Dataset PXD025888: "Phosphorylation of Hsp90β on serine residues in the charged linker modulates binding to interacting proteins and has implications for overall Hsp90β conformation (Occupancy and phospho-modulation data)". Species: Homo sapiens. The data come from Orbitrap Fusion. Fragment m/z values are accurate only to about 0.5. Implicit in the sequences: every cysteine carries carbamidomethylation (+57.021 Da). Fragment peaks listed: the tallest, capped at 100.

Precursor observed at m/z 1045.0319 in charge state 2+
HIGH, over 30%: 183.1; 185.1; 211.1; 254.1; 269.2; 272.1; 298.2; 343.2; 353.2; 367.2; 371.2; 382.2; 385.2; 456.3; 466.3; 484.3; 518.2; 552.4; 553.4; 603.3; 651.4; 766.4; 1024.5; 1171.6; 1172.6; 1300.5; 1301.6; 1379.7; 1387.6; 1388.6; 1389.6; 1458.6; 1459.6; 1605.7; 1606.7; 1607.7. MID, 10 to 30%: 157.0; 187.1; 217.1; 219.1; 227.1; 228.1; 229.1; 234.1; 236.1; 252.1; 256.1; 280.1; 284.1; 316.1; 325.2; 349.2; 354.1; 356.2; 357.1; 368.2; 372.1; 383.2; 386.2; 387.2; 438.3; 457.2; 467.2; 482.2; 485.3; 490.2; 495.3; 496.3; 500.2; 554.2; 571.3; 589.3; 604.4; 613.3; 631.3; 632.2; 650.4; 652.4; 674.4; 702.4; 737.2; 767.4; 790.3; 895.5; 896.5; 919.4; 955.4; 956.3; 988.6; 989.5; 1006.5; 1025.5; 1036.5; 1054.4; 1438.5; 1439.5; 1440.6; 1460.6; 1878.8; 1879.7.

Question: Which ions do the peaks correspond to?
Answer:
183.1 a2
211.1 b2
252.1 y2-NH3
269.2 y2
280.1 b3-H2O
298.2 b3
357.1 a4
367.2 b4-H2O
368.2 b4-H2O 13C
382.2 y3
383.2 y3 13C
385.2 b4
386.2 b4 13C
456.3 a5
466.3 b5-H2O
467.2 b5-H2O 13C
484.3 b5
495.3 y4
552.4 y5
553.4 y5 13C
603.3 a6
613.3 b6-H2O
631.3 b6
632.2 b6 13C
651.4 y6
652.4 y6 13C
674.4 a7
702.4 b7
766.4 y7
767.4 y7 13C
895.5 y8
896.5 y8 13C
988.6 y18++
1024.5 y9
1025.5 y9 13C
1171.6 y10
1172.6 y10 13C
1300.5 y11
1387.6 y12
1388.6 y12 13C
1438.5 b13
1439.5 b13 13C
1458.6 y13
1459.6 y13 13C
1605.7 y14
1606.7 y14 13C
1878.8 y17
1879.7 y17 13C

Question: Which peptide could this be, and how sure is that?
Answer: {"LPSSVFASEFEEDVGLLNK[Label:13C(6)15N(2)]": "99%"}